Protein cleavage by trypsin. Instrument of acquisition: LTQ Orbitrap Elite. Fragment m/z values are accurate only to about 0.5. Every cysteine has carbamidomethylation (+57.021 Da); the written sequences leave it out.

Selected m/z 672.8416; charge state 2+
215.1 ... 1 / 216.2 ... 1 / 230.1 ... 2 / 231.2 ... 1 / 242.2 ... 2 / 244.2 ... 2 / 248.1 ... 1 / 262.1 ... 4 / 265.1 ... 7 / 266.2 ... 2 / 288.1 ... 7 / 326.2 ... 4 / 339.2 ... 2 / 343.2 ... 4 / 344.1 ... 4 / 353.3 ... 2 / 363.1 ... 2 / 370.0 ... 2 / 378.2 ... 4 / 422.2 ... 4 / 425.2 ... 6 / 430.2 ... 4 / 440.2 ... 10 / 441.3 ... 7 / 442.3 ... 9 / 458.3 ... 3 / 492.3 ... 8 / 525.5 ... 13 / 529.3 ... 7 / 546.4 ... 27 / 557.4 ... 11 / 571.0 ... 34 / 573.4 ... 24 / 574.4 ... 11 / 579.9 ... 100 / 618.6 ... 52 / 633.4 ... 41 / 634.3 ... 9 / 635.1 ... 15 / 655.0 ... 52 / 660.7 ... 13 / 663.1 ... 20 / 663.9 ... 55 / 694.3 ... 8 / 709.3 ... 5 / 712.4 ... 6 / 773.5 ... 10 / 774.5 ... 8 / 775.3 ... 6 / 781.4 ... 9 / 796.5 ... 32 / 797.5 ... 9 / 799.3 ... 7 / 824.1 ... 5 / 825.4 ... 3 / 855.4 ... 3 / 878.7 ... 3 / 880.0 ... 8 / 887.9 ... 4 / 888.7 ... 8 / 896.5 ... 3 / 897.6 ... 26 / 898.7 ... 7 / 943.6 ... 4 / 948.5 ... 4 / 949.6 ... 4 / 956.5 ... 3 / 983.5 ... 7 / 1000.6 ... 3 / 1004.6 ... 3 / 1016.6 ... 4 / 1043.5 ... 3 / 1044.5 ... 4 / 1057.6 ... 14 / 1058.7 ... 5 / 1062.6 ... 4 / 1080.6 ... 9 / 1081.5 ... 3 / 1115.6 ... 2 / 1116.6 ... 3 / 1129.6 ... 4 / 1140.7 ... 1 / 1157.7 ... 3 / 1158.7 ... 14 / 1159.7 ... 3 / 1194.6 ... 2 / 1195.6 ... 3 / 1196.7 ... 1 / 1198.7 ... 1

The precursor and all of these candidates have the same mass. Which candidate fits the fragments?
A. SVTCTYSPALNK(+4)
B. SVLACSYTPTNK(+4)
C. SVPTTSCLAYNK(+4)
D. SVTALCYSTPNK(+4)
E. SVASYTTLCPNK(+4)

A

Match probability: 0.99
Peak assignments: 265.1 (y2) | 378.2 (y3) | 546.4 (y5) | 633.4 (y6) | 796.5 (y7) | 897.6 (y8) | 1057.6 (y9) | 1158.7 (y10) | 579.9 (y10^2) | 288.1 (b3) | 712.4 (b6) | 799.3 (b7) | 896.5 (b8) | 1080.6 (b10) | 1194.6 (b11) | 1140.7 (y10-H2O) | 571.0 (y10-H2O^2) | 430.2 (b4-H2O) | 694.3 (b6-H2O) | 781.4 (b7-H2O) | 1062.6 (b10-H2O) | 663.9 (prec-H2O^2) | 634.3 (y6+i) | 797.5 (y7+i) | 898.7 (y8+i) | 1058.7 (y9+i) | 1081.5 (b10+i) | 1159.7 (y10+i)